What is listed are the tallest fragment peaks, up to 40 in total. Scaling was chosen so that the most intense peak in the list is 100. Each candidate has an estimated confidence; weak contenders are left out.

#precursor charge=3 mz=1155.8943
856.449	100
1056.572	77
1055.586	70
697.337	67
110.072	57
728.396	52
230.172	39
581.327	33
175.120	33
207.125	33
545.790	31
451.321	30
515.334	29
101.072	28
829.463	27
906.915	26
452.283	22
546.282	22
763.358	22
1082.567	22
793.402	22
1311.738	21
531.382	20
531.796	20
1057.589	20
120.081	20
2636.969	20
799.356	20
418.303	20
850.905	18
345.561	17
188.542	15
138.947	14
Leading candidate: (tmtpro)-FEFQPHMGDMASQLC(cam)AQQPVQSELVQR
Assignment confidence: 90%
Modifications: a TMTpro tag on the N-terminus and carbamidomethylation on C15
Monoisotopic mass: 3464.6600 Da
Explained intensity: 51%
Bonds covered: 9 of 26
Protein: SLIT-ROBO Rho GTPase-activating protein 2 (Srgap2, Q91Z67)
Taxon: Mus musculus
Precursor neutral mass: 3464.661 Da
Residues the ladder does not order: P5-H6, M7-D9, M10-Q18, P19-E23, L24-Q26
Annotation:
856.449  b4
1055.586  y9
697.337  b9^2
110.072  H immonium
728.396  b3
581.327  b2
175.120  y1
545.790  b6^2
515.334  y4
101.072  Q immonium
452.283  b1
120.081  F immonium

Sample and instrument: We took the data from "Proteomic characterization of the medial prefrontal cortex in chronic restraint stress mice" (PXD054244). Species of origin: Mus musculus. Sample details: material: medial prefrontal cortex. The peptides come from proteins digested with trypsin. Data acquired on Orbitrap Fusion Lumos.